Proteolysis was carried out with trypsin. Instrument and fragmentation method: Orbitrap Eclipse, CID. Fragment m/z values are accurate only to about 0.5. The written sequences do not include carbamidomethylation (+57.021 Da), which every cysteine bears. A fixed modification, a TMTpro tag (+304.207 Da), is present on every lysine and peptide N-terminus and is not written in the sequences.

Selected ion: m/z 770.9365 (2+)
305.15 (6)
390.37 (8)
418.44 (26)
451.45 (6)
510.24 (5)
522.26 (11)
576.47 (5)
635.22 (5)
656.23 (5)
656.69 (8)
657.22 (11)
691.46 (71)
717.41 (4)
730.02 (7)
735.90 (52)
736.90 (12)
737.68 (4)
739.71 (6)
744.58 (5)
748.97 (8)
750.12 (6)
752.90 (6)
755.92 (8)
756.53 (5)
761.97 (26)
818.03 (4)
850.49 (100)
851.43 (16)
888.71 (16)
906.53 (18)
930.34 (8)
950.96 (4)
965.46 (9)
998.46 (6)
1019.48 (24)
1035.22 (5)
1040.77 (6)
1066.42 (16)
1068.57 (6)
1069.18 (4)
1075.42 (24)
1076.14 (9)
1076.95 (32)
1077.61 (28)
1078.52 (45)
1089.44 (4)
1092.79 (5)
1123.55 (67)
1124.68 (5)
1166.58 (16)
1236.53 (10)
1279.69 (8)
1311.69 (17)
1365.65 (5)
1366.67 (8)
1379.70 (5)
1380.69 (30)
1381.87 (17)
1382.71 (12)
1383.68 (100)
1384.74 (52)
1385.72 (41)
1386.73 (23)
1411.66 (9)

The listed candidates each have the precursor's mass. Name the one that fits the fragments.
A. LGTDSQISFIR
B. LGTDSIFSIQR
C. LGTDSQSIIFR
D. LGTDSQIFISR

D, namely LGTDSQIFISR. Looking at matched b and y ions, we get 12 for A, 8 for B, 10 for C and 14 for D.

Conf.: 99%
Identified fragments: a1+ 390.37, b1+ 418.44, y4+ 522.26, b3+ 576.47, y5+ 635.22, b4+ 691.46, precursor-H2O++ 761.97, y7+ 850.49, y7+ M+1 851.43, b6+ 906.53, y8+ 965.46, b7+ 1019.48, y9+ 1066.42, y10+ 1123.55, y10+ M+1 1124.68, b8+ 1166.58, b9+ 1279.69, b10+ 1366.67